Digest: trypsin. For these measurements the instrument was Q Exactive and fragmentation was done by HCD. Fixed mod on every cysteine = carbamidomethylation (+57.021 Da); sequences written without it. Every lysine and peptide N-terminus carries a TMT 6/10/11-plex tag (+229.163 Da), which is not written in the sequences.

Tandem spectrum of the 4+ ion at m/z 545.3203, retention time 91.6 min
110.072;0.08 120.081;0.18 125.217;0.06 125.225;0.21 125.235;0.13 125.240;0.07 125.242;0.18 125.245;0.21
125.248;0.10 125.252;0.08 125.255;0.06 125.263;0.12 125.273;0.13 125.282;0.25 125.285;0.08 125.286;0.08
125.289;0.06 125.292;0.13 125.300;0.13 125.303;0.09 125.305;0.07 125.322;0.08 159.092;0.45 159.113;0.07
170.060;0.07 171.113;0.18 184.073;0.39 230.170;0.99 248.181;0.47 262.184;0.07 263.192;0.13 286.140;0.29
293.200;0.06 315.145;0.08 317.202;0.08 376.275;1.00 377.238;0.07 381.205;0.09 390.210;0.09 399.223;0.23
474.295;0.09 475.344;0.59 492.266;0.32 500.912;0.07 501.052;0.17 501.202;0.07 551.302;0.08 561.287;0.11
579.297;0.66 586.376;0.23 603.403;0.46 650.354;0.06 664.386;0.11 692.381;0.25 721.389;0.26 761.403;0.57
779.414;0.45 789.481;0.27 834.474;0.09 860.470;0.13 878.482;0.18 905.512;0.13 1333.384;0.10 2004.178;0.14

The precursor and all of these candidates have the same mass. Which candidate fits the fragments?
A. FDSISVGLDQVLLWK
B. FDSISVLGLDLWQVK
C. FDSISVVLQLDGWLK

Choose B, FDSISVLGLDLWQVK. The b and y ions that match come to 7 for A, 10 for B and 7 for C.

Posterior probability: 99%
Peak annotations: 120.081 -> F immonium, 159.092 -> W immonium, 171.113 -> int LG, 230.170 -> cleaved tag, 286.140 -> int GLD, 315.145 -> int WQ, 376.275 -> y1, 377.238 -> b1, 399.223 -> int LGLD, 475.344 -> y2, 492.266 -> b2, 551.302 -> a3, 561.287 -> b3-H2O, 579.297 -> b3, 586.376 -> y3-NH3, 603.403 -> y3, 664.386 -> a4, 692.381 -> b4, 761.403 -> b5-H2O, 779.414 -> b5, 789.481 -> y4, 860.470 -> b6-H2O, 878.482 -> b6